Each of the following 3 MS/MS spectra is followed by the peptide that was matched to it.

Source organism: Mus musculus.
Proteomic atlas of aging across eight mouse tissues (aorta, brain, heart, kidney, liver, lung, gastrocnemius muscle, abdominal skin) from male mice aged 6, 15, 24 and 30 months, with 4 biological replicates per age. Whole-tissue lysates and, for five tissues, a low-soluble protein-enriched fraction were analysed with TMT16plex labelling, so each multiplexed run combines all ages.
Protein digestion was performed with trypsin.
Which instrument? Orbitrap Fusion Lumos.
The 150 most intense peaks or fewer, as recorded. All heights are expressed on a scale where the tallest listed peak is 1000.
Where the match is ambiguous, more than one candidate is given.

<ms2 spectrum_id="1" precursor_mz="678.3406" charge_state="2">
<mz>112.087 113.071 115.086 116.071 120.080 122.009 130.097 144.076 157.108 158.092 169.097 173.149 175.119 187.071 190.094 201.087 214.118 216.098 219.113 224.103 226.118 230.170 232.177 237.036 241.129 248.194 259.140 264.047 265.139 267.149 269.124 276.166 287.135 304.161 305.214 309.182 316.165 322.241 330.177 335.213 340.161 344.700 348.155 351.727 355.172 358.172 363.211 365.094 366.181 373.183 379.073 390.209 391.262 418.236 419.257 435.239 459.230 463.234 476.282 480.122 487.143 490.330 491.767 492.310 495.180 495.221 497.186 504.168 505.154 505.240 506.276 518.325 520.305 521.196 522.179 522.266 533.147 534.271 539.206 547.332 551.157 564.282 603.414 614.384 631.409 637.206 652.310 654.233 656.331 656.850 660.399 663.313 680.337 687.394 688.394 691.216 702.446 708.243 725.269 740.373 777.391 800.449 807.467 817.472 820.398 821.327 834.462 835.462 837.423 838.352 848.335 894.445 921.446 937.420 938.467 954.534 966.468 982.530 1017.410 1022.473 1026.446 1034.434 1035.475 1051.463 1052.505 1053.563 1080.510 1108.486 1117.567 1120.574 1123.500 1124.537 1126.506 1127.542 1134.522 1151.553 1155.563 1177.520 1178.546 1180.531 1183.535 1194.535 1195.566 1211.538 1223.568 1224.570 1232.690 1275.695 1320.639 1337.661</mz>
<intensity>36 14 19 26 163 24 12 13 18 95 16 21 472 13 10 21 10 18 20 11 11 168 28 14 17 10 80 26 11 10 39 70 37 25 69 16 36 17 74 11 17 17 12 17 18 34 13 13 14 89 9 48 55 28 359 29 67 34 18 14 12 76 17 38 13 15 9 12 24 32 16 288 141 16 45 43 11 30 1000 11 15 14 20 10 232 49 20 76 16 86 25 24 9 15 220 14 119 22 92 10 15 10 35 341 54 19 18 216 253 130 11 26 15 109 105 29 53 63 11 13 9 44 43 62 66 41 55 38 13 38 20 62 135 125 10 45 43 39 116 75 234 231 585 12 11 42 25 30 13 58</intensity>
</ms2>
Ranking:
#1 [+304.2071]-NVLADC[+45.9877]NTR [90%]
Fragment ions:
y1+: 175.119
y2+: 276.166
y3+: 390.209
y4+: 539.206
y5+: 654.233
y6+: 725.269
y7+: 838.352
y8+: 937.420
b1+: 419.257
b2+: 518.325
b3+: 631.409
b4+: 702.446
b5+: 817.472
b6+: 966.468
b7+: 1080.510
y1-H2O+: 157.108
y1-NH3+: 158.092
y2-NH3+: 259.140
y3-NH3+: 373.183
y4-H2O+: 521.196
y4-NH3+: 522.179
y5-NH3+: 637.206
y6-NH3+: 708.243
y7-NH3+: 821.327
b3-NH3+: 614.384
b5-NH3+: 800.449
a1+: 391.262
a2+: 490.330
a3+: 603.414
AD internal: 187.071
NT internal: 216.098
C[+45.9877]N internal: 264.047
C[+45.9877]NT internal: 365.094
DC[+45.9877]N internal: 379.073
DC[+45.9877]NT internal: 480.122
R-NH3 immonium: 112.087
cleaved tag: 305.214

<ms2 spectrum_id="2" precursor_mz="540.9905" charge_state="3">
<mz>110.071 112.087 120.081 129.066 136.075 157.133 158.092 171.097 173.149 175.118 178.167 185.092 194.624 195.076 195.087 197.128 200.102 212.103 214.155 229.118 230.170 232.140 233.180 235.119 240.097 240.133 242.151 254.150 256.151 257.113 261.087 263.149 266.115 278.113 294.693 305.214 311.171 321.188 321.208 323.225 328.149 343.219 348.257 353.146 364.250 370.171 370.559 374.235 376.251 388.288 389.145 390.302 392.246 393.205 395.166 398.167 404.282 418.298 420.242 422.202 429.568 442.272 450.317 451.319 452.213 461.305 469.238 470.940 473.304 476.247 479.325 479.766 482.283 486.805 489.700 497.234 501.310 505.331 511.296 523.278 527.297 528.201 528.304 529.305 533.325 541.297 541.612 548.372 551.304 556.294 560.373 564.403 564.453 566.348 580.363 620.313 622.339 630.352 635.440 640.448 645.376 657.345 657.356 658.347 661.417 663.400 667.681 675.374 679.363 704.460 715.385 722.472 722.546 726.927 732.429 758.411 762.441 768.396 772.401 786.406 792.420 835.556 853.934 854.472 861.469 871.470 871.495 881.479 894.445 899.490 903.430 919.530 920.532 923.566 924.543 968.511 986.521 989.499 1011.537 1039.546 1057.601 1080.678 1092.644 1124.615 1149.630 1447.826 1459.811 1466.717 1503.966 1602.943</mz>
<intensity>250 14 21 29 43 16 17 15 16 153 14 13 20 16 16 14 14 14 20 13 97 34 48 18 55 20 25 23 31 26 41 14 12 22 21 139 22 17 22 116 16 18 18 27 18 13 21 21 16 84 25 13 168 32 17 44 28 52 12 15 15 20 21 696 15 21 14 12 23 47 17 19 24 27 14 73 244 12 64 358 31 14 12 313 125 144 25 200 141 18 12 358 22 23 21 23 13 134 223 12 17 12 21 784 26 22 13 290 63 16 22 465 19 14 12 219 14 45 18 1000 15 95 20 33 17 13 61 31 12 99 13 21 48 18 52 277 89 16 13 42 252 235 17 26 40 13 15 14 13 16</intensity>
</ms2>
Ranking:
#1 [+304.2071]-SHEQLSALK[+304.2071] [99%]
Mass error: +0.3 ppm | Share of listed intensity explained: 57% | Backbone bonds with an ion: 8 of 8
Fragment ions:
y1+: 451.319
y2+: 564.403
y3+: 635.440
y4+: 722.472
y5+: 835.556
b1+: 392.246
b2+: 529.305
b3+: 658.347
b4+: 786.406
b5+: 899.490
b6+: 986.521
y4-H2O+: 704.460
y6-H2O++: 473.304
b2-H2O+: 511.296
b2-H2O++: 256.151
b4-H2O+: 768.396
b5-H2O+: 881.479
b6-H2O+: 968.511
b7-H2O+: 1039.546
a1+: 364.250
a2+: 501.310
a3+: 630.352
a4+: 758.411
a5+: 871.495
QL-CO internal: 214.155
QL internal: 242.151
HEQ internal: 395.166
H immonium: 110.071
cleaved tag: 305.214

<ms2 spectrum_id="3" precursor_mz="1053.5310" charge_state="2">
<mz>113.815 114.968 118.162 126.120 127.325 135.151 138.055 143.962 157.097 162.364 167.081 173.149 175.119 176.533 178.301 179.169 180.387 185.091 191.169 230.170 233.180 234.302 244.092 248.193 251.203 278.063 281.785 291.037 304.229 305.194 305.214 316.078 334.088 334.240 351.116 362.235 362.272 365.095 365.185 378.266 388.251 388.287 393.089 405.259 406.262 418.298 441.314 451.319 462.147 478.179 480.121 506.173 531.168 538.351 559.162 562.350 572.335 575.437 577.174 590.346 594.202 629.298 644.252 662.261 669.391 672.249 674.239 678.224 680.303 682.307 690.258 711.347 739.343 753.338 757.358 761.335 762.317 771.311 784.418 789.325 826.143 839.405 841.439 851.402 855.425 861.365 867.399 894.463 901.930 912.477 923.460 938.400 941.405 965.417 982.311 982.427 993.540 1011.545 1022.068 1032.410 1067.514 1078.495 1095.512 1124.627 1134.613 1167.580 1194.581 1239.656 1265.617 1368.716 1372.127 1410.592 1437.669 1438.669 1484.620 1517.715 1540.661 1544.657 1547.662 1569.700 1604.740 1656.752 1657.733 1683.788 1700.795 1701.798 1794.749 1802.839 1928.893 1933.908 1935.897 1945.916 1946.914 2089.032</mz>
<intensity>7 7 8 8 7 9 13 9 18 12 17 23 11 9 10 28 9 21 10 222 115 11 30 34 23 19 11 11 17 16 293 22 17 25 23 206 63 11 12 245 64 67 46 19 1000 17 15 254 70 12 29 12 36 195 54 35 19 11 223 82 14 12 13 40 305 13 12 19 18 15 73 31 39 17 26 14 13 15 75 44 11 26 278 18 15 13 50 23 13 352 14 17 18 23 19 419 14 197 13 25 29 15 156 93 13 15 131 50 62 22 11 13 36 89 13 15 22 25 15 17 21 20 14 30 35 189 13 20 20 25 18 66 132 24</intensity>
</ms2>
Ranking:
#1 [+304.2071]-TPSC[+45.9877]QDIVAGDMSK[+304.2071] [90%]
Fragment ions:
y1+: 451.319
y2+: 538.351
y3+: 669.391
y4+: 784.418
y5+: 841.439
y6+: 912.477
y7+: 1011.545
y8+: 1124.627
y9+: 1239.656
y13+: 1700.795
b1+: 406.262
b3+: 590.346
b4+: 739.343
b5+: 867.399
b6+: 982.427
b7+: 1095.512
b8+: 1194.581
b9+: 1265.617
b11+: 1437.669
y6-H2O+: 894.463
y7-H2O+: 993.540
b3-H2O+: 572.335
b7-NH3+: 1078.495
a1+: 378.266
a3+: 562.350
a4+: 711.347
a5+: 839.405
a7+: 1067.514
PS-CO internal: 157.097
PS-H2O internal: 167.081
PS internal: 185.091
QD internal: 244.092
C[+45.9877]Q internal: 278.063
PSC[+45.9877]-H2O internal: 316.078
PSC[+45.9877] internal: 334.088
SC[+45.9877]Q internal: 365.095
C[+45.9877]QD internal: 393.089
PSC[+45.9877]Q internal: 462.147
SC[+45.9877]QD internal: 480.121
C[+45.9877]QDI internal: 506.173
PSC[+45.9877]QD internal: 577.174
PSC[+45.9877]QDI internal: 690.258
cleaved tag: 305.214
tag reporter: 126.120
tag reporter: 135.151